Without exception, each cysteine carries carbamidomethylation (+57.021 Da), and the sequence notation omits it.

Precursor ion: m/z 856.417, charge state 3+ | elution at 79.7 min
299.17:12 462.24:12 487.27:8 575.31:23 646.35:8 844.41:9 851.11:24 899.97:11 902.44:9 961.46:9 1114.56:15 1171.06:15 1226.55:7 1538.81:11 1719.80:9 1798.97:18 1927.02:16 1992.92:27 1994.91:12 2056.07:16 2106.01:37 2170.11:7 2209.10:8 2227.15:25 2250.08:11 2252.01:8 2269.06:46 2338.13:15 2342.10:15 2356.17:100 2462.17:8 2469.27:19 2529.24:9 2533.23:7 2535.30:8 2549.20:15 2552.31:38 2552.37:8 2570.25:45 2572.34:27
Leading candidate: NLAYIANSGPLWQNTTADQPGWK + a sodium ion in place of a proton (+21.982 Da) (site open) (confidence 40%)
Measured neutral mass: 2566.229 Da
Peak assignments: 299.17: b3, 462.24: b4, 487.27: y4, 575.31: b5, 646.35: b6, 961.46: y17²⁺, 1992.92: y18, 2106.01: y19, 2269.06: y20

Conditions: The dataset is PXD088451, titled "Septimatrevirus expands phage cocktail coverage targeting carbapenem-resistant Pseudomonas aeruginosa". Enzyme: trypsin. For these measurements the instrument was timsTOF HT.